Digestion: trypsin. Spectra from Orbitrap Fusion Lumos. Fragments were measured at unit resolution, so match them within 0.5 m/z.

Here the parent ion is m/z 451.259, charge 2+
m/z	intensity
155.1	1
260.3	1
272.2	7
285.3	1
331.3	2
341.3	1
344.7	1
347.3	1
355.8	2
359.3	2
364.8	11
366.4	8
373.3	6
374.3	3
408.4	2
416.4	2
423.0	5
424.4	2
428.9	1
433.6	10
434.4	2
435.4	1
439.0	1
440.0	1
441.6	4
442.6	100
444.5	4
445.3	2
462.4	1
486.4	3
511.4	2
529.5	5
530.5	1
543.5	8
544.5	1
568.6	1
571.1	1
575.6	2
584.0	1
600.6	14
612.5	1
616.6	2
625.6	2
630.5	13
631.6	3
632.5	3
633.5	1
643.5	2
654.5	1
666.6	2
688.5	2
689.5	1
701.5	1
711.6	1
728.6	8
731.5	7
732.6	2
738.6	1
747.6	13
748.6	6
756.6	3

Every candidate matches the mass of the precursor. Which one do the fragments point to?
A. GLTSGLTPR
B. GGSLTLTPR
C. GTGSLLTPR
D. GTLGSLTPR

GLTSGLTPR, labeled A.

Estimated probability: 99%
Peak identities: 331.3 [a4]; 366.4 [y7 2+]; 373.3 [y3]; 416.4 [b5]; 423.0 [y8 2+]; 442.6 [prec-H2O 2+]; 486.4 [y4]; 529.5 [b6]; 530.5 [b6 iso1]; 543.5 [y5]; 544.5 [y5 iso1]; 630.5 [y6 or b7]; 731.5 [y7]; 732.6 [y7 iso1]